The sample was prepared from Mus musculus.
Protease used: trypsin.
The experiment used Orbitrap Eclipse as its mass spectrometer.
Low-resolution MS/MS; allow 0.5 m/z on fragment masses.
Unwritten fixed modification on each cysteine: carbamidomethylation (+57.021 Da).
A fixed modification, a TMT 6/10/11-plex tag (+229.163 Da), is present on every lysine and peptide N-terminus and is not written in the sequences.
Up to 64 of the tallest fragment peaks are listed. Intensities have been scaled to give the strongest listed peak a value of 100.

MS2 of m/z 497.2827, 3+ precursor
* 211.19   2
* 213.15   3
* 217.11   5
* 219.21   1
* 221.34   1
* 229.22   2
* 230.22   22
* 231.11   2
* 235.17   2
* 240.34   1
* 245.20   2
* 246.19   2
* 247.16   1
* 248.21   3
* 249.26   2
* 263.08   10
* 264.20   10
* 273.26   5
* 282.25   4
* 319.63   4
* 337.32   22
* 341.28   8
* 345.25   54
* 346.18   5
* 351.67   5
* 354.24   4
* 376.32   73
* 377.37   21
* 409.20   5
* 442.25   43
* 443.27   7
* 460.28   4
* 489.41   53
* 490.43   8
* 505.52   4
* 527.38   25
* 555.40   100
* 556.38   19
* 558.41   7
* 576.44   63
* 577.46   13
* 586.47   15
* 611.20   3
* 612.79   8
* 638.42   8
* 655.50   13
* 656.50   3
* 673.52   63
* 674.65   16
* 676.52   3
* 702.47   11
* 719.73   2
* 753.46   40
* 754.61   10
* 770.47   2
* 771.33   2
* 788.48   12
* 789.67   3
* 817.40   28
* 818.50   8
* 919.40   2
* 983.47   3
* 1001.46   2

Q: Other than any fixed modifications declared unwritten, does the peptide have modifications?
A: Yes, oxidation on M4.

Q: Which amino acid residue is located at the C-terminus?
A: K (lysine).

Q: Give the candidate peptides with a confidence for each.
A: DPLM(+15.99)DPSLK - 0.99

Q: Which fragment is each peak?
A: 337.32 is y4^2 | 345.25 is b1 | 351.67 is b4^2 | 376.32 is y1 | 377.37 is y1 iso1 | 409.20 is b5^2 | 442.25 is b2 | 443.27 is b2 iso1 | 489.41 is y2 | 490.43 is y2 iso1 | 527.38 is a3 | 555.40 is b3 | 556.38 is b3 iso1 | 558.41 is y3-H2O | 576.44 is y3 | 577.46 is y3 iso1 | 655.50 is y4-H2O | 673.52 is y4 | 674.65 is y4 iso1 | 702.47 is b4 | 788.48 is y5 | 789.67 is y5 iso1 | 817.40 is b5 | 818.50 is b5 iso1 | 983.47 is b7-H2O